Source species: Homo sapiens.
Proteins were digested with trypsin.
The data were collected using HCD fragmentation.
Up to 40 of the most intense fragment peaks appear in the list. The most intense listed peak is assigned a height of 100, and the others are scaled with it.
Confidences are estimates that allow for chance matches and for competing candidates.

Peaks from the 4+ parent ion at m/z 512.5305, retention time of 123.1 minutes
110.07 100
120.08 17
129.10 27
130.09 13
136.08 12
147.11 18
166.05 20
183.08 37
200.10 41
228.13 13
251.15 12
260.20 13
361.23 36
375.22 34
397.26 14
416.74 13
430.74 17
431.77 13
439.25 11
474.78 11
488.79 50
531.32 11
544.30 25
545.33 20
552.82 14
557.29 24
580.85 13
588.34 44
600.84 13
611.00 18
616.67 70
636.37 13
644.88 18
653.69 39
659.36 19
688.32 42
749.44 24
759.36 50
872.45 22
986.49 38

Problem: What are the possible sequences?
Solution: AQALRLASHLNLAMC(cam)HLK, 99%

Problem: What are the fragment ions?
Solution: immonium H (110.07), y1-18 (129.10), y1-17 (130.09), y1 (147.11), b2-17 (183.08), b2 (200.10), int(LN) (228.13), int(HL) (251.15), y2 (260.20), y3 (397.26), y4 (557.29), b11^2+ (588.34), y16^3+ (616.67), b12-17^2+ (636.37), b12^2+ (644.88), y17^3+ (659.36), y5 (688.32), y6 (759.36), y7 (872.45), y8 (986.49)

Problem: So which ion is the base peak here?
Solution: The signal at m/z 110.07 corresponds to immonium H, namely the immonium ion of histidine.

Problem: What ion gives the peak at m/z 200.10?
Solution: Peak at m/z 200.10, assigned b2: the first 2 residues (AQ), charge 1+.